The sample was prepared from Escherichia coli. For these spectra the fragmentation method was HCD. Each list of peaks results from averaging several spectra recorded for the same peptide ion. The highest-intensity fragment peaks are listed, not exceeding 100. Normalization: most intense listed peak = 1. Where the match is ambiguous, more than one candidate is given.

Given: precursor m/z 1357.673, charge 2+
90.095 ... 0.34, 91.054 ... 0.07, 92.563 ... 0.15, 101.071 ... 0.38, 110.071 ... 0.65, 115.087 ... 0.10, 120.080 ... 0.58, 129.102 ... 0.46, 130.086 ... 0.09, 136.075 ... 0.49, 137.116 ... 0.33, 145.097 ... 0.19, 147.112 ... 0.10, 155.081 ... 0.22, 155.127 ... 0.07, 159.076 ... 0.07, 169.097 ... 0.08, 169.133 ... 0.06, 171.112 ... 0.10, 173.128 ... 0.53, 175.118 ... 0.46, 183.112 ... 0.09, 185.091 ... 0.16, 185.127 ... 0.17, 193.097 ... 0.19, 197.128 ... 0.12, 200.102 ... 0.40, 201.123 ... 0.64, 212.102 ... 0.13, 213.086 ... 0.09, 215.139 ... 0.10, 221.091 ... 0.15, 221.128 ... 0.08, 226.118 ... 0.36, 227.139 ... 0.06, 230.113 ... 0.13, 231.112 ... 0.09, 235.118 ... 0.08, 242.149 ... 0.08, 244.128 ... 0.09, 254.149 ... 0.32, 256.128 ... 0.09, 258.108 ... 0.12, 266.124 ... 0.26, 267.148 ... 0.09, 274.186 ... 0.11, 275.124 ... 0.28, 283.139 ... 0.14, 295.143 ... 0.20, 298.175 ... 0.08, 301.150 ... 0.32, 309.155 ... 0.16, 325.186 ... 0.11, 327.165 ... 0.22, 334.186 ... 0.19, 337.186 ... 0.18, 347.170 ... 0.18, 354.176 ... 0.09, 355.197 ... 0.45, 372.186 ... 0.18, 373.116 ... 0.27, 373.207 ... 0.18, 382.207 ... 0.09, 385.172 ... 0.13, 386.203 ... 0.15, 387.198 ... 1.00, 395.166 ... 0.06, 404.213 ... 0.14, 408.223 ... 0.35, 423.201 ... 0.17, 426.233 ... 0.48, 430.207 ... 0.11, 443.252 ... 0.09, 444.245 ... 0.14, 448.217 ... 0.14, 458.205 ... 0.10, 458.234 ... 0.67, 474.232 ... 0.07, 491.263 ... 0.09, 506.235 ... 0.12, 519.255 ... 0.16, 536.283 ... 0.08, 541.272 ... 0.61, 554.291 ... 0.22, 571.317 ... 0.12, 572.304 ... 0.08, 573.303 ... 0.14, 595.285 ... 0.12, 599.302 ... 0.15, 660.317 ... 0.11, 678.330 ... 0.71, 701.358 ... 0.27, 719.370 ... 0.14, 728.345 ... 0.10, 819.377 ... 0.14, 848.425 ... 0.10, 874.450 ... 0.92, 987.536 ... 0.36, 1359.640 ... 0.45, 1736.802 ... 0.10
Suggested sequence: TVATAQFFITGAFPGCDIPVHHQEK, 99%
Modified residues: none
Molecular formula: C124H184N32O35S
Calculated mass: 2713.3323 Da
Explained intensity: 65%
From protein: Glucose-1-phosphatase (agp, P19926)
Species: Escherichia coli
Annotation: 101.071 (Q immonium), 110.071 (H immonium), 120.080 (F immonium), 129.102 (y1-H2O), 130.086 (y1-NH3), 147.112 (y1), 155.081 (internal PG), 159.076 (internal TG), 169.133 (internal PV-CO), 171.112 (internal VA), 173.128 (a2), 183.112 (b2-H2O), 197.128 (internal PV), 200.102 (internal AQ), 201.123 (b2), 212.102 (internal TGA-H2O), 215.139 (internal IT), 226.118 (internal ATA-H2O), 230.113 (internal TGA), 244.128 (internal ATA), 254.149 (b3-H2O), 258.108 (internal QE), 266.124 (internal HQ), 267.148 (internal FF-CO), 275.124 (internal HH), 283.139 (internal TAQ-H2O), 295.143 (internal FF), 301.150 (internal TAQ), 334.186 (internal PVH), 347.170 (internal AQF), 355.197 (b4-H2O), 372.186 (internal ATAQ), 373.116 (internal PGCD), 373.207 (b4), 386.203 (y3-H2O), 395.166 (internal HQE), 404.213 (y3), 408.223 (internal FFI), 423.201 (internal QFF), 426.233 (b5-H2O), 444.245 (b5), 448.217 (internal TAQF), 536.283 (internal QFFI), 541.272 (y4), 554.291 (b6-H2O), 572.304 (b6), 599.302 (internal PVHHQ), 660.317 (y5-H2O), 678.330 (y5), 701.358 (b7-H2O), 719.370 (b7), 728.345 (internal PVHHQE), 848.425 (b8-H2O), 874.450 (y7), 987.536 (y8), 1359.640 (y12)